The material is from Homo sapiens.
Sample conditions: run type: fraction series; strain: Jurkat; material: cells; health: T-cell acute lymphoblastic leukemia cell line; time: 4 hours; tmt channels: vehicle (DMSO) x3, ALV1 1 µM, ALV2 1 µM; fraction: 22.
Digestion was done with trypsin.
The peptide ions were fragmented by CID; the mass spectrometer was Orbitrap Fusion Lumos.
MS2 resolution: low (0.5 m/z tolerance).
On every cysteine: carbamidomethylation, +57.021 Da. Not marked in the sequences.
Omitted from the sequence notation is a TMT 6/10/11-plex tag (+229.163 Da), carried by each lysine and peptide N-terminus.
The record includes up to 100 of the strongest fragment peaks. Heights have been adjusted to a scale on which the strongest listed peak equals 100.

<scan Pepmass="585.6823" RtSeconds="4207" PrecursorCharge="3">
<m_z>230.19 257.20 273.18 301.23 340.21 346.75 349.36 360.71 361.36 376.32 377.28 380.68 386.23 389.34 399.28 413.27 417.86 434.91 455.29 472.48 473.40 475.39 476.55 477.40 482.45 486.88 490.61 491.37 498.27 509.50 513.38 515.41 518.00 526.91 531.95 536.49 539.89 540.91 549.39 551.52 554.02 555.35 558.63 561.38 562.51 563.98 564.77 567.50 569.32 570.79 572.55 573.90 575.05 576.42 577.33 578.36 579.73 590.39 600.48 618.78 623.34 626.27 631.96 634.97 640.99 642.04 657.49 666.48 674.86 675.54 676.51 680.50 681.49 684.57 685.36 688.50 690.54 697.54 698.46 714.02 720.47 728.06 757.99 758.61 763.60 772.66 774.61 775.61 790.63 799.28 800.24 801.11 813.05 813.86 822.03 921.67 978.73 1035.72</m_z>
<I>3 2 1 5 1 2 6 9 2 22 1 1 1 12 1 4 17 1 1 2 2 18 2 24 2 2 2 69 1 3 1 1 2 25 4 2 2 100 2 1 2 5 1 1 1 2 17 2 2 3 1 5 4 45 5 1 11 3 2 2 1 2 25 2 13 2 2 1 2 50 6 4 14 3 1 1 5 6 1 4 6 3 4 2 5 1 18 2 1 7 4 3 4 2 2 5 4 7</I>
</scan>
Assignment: APGQHGGFVVTVK - 99%
Modifications: only the fixed ones | Calculated monoisotopic mass: 1754.0245 Da | Error: +0.3 ppm | Intensity explained: 68% | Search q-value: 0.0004 | Organism: Homo sapiens | Neutral mass: 1754.025 Da | Residues the ladder does not order: P2-H5
What each peak is: {"376.32": "y1", "475.39": "y2", "576.42": "y3", "675.54": "y4", "774.61": "y5", "921.67": "y6", "978.73": "y7", "1035.72": "y8", "728.06": "y12^2", "301.23": "b1", "720.47": "b5", "360.71": "b5^2", "389.34": "b6^2", "417.86": "b7^2", "491.37": "b8^2", "540.91": "b9^2", "590.39": "b10^2", "640.99": "b11^2", "690.54": "b12^2", "631.96": "b11-18^2", "681.49": "b12-18^2", "579.73": "precursor-18^3", "377.28": "y1 13C", "476.55": "y2 13C", "577.33": "y3 13C", "676.51": "y4 13C", "775.61": "y5 13C"}